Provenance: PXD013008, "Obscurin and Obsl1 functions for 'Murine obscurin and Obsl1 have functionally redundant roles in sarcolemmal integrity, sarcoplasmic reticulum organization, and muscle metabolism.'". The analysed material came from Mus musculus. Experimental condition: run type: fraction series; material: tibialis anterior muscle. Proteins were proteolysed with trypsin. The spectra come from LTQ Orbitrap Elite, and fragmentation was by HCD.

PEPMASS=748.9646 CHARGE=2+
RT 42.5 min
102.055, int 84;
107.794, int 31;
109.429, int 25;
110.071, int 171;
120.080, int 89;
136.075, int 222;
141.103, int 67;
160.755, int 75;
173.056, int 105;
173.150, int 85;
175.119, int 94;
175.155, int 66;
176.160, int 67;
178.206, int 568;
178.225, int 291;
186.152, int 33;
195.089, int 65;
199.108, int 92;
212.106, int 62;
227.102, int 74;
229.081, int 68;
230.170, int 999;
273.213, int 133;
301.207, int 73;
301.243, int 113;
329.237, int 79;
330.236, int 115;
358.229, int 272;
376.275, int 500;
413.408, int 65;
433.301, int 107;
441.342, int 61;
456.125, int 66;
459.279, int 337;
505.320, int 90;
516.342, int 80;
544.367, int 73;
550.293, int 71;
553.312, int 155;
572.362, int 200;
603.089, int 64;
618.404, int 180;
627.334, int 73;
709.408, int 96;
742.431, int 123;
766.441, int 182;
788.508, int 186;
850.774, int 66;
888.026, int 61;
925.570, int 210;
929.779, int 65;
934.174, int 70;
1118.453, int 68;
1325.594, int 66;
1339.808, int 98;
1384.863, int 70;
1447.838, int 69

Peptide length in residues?
Residue count: 9.

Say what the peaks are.
imm. E: 102.055
imm. H: 110.071
whole tag: 230.170
a1: 330.236
b1: 358.229
y1: 376.275
b2: 459.279
y2: 505.320
a3: 544.367
b3: 572.362
y3: 618.404
b5: 766.441
y5: 788.508
y6: 925.570

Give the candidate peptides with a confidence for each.
[TMT6plex]-QTIHGILEK[TMT6plex], almost certain, 99%

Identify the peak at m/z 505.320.
What appears at m/z 505.320 is y2, namely the last 2 residues (EK), charge 1+.

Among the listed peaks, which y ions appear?
y1, y2, y3, y5 and y6.

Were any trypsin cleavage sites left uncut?
None.